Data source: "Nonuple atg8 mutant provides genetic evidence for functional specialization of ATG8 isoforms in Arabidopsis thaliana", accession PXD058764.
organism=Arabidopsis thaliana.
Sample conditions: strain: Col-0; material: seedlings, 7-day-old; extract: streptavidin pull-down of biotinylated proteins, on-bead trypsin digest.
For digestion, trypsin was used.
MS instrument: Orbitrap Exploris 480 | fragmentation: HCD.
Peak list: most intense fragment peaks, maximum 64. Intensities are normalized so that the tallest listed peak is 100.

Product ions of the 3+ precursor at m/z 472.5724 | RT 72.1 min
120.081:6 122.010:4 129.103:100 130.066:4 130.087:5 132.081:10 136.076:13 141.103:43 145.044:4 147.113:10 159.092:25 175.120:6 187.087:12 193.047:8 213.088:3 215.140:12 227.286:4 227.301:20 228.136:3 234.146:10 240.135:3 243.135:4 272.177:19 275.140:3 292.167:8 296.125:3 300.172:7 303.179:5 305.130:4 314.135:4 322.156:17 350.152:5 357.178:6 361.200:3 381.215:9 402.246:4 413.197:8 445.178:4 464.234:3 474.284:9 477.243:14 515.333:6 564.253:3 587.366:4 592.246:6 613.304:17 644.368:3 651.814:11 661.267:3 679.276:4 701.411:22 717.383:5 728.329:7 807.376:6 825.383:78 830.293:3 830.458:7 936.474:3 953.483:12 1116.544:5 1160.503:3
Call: LWYKPDTMFSK (99%)
Theoretical neutral mass: 1414.6955 Da | Matched intensity: 64% | Bonds covered: 9 of 10 | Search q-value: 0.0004 | Neutral mass: 1414.695 Da
Peak labels:
imm. F: 120.08
y1-H2O: 129.10
y1-NH3: 130.09
imm. Y: 136.08
y1: 147.11
imm. W: 159.09
int PD: 213.09
y2: 234.15
a2: 272.18
int YK: 292.17
int PDT-H2O: 296.13
b2: 300.17
int PDT: 314.14
int WY-CO: 322.16
int WY: 350.15
y3: 381.22
y7^2: 413.20
int PDTM: 445.18
y8^2: 477.24
int PDTMF: 592.25
y5: 613.30
y10^2: 651.81
int PDTMFS: 679.28
y6: 728.33
y7-H2O: 807.38
y7: 825.38
y8: 953.48
y9: 1116.54